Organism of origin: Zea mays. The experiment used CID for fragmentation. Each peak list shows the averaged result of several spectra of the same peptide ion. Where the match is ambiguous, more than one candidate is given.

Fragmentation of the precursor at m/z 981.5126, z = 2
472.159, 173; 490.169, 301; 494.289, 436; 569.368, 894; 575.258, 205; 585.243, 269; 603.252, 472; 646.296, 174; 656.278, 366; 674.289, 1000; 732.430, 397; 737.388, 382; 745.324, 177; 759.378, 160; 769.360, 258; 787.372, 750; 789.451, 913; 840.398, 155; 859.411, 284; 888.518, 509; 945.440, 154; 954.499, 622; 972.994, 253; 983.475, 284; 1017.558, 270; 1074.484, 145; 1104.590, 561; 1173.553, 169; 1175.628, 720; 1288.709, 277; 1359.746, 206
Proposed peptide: SESDALAIASEVGYPVVVR
How sure: 99%
Calculated monoisotopic mass: 1961.0106 Da | Bonds covered: 10 of 18 | Order not shown by the fragments: S1-A5, P15-R19
Fragment ions: [(472.159, "b5-H2O"), (490.169, "b5"), (569.368, "y5"), (575.258, "a6"), (585.243, "b6-H2O"), (603.252, "b6"), (646.296, "a7"), (656.278, "b7-H2O"), (674.289, "b7"), (732.430, "y6"), (759.378, "a8"), (769.360, "b8-H2O"), (787.372, "b8"), (789.451, "y7"), (840.398, "b9-H2O"), (888.518, "y8"), (945.440, "b10"), (972.994, "precursor-NH3²⁺"), (1017.558, "y9"), (1074.484, "b11"), (1104.590, "y10"), (1173.553, "b12"), (1175.628, "y11"), (1288.709, "y12"), (1359.746, "y13")]